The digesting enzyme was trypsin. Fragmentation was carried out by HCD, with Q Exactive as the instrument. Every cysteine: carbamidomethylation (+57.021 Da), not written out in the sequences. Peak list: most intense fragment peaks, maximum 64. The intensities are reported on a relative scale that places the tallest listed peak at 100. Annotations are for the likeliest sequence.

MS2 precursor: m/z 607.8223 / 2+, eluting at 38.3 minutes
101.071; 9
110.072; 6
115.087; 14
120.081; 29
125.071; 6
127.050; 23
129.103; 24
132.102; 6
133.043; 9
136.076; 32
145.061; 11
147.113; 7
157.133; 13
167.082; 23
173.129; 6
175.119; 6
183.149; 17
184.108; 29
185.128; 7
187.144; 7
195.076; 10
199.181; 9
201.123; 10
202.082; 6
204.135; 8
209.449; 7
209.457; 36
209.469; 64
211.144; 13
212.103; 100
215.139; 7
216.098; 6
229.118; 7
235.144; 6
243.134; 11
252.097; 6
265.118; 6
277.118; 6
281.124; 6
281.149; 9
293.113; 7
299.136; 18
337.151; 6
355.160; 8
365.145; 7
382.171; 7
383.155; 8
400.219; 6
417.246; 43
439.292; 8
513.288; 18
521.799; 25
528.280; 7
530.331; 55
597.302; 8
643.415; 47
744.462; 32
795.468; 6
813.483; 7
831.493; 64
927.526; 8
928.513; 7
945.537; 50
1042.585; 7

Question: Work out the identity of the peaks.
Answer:
- 132.102: y1 +L
- 417.246: y3 +RE
- 530.331: y4 +I
- 643.415: y5 +I
- 744.462: y6 +T
- 831.493: y7 +S
- 945.537: y8 +N
- 1042.585: y9 +P
- 521.799: y9^2+
- 243.134: y2-18
- 400.219: y3-17
- 813.483: y7-18
- 927.526: y8-18
- 928.513: y8-17
- 513.288: y9-17^2+
- 252.097: b3-18
- 145.061: a2
- 281.124: int(PNS-18)
- 299.136: int(PNS)

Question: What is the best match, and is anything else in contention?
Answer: GDPNSTIIREL
Confidence: 0.99

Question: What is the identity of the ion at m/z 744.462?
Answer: m/z 744.462 is due to y6, that is, the last 6 residues (TIIREL), charge 1+.

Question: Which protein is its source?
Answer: FABP domain-containing protein (A0A1I8IW94), residues 288 to 298; the same sequence is also encoded elsewhere (other genes: 1).

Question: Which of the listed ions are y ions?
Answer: y1, y3, y4, y5, y6, y7, y8 and y9.